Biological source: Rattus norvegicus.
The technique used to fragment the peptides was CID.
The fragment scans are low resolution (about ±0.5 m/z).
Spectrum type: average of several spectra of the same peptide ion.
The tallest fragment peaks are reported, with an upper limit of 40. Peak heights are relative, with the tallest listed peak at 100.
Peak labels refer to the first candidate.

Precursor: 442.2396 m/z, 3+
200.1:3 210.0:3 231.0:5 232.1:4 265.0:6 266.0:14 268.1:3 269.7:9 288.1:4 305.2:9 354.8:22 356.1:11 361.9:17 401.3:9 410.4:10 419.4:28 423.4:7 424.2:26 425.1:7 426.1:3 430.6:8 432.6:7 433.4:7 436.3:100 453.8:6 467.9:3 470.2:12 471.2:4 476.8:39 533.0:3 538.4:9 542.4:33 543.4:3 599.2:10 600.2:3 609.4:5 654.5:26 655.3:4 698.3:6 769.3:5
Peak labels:
288.1 → y2
401.3 → y3
538.4 → y4
269.7 → y4++
609.4 → y5
305.2 → y5++
354.8 → y6++
419.4 → y7++
476.8 → y8++
542.4 → y9++
361.9 → y9+++
410.4 → y7-H2O++
470.2 → b4-H2O
698.3 → b6-H2O
356.1 → b3-NH3 or y9-H2O+++
599.2 → y10++ or b5-H2O
436.3 → prec-H2O+++
Match: QLMDEVAHLLR 99%
Modifications: none
Theoretical neutral mass: 1323.6969 Da
Matched intensity: 68%
Cleavages seen: 8 of 10
Protein match: Receptor-type tyrosine-protein phosphatase N2 (Ptprn2, Q63475)
Residues whose order the peaks leave open: Q1-L2, L10-R11